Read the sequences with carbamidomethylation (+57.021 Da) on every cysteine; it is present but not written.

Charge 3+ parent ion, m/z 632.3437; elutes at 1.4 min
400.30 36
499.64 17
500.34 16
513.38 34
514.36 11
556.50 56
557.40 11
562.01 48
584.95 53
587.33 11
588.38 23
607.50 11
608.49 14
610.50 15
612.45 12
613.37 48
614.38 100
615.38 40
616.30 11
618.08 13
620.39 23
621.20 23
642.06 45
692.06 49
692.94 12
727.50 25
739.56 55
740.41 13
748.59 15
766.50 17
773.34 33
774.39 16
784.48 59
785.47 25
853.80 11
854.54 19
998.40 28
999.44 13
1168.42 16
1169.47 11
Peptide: AVGE[+14.0157]ELCPQLGLTIPVGK (0.45); alternatively AVGEE[+14.0157]LCPQLGLTIPVGK (0.45); alternatively anything else (0.10)
Localization is not certain.
Peak assignments under the best match:
y4	400.30
y5	513.38
y6	614.38
y7	727.50
y8	784.48
y11^2	562.01
y12^2	642.06
b5	500.34
b6	613.37
b7	773.34
b9	998.40
b9^2	499.64
b10^2	556.50
b11^2	584.95
b13^2	692.06
b14^2	748.59
y8-H2O	766.50
b14-H2O^2	739.56
y5 isotope	514.36
y6 isotope	615.38
b7 isotope	774.39
y8 isotope	785.47
b9 isotope	999.44

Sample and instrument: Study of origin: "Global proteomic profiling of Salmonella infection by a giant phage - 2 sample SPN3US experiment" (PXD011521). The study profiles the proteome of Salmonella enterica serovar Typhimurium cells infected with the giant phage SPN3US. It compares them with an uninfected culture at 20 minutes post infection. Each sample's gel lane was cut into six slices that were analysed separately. Proteins were proteolysed with trypsin. Spectrometer: LTQ Orbitrap Velos. Fragment tolerance: 0.5 m/z.